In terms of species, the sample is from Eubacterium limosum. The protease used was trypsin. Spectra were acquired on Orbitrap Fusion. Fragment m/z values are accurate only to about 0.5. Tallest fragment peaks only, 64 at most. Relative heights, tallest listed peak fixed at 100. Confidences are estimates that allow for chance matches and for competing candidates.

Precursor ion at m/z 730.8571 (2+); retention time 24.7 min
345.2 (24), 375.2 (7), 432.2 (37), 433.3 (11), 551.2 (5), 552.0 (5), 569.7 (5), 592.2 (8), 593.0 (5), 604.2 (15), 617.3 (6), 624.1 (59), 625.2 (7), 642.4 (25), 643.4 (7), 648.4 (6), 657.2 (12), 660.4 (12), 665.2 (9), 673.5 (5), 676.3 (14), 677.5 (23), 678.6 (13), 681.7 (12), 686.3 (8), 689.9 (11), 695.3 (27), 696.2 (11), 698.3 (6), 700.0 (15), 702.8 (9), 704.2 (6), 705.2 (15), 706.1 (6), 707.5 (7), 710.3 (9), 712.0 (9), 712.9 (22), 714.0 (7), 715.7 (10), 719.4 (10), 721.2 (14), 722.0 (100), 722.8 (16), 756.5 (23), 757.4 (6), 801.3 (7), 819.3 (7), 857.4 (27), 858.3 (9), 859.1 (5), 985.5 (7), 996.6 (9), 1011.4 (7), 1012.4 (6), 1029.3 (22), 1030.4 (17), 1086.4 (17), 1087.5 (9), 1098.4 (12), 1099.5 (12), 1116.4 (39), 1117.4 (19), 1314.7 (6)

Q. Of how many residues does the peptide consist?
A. Its length is 13 residues.

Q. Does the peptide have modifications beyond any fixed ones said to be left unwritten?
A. Yes, as follows: carbamidomethylation on C3.

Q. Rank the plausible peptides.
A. DVC(cam)TQTNPLSPTK
P(correct): 0.99

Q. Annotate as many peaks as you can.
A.
m/z 345.2: y3+
m/z 432.2: y4+
m/z 642.4: y6+
m/z 756.5: y7+
m/z 857.4: y8+
m/z 985.5: y9+
m/z 1086.4: y10+
m/z 624.1: y11++
m/z 673.5: y12++
m/z 375.2: b3+
m/z 604.2: b5+
m/z 705.2: b6+
m/z 819.3: b7+
m/z 1029.3: b9+
m/z 1116.4: b10+
m/z 1314.7: b12+
m/z 801.3: b7-H2O+
m/z 1011.4: b9-H2O+
m/z 1098.4: b10-H2O+
m/z 722.0: precursor-H2O++
m/z 433.3: y4+ M+1
m/z 643.4: y6+ M+1
m/z 706.1: b6+ M+1
m/z 757.4: y7+ M+1
m/z 858.3: y8+ M+1
m/z 1030.4: b9+ M+1
m/z 1087.5: y10+ M+1
m/z 1117.4: b10+ M+1

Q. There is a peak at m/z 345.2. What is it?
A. m/z 345.2 = y3+; the last 3 residues (PTK), charge 1+.

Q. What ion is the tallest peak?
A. The signal at m/z 722.0 corresponds to precursor-H2O++, namely the whole peptide after loss of water.

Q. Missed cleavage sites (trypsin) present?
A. None were missed.

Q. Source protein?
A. Butanol dehydrogenase (B2M23_02350, A0AAC9QRL0), residues 359 to 371 (not unique: other genes encoding it, 1).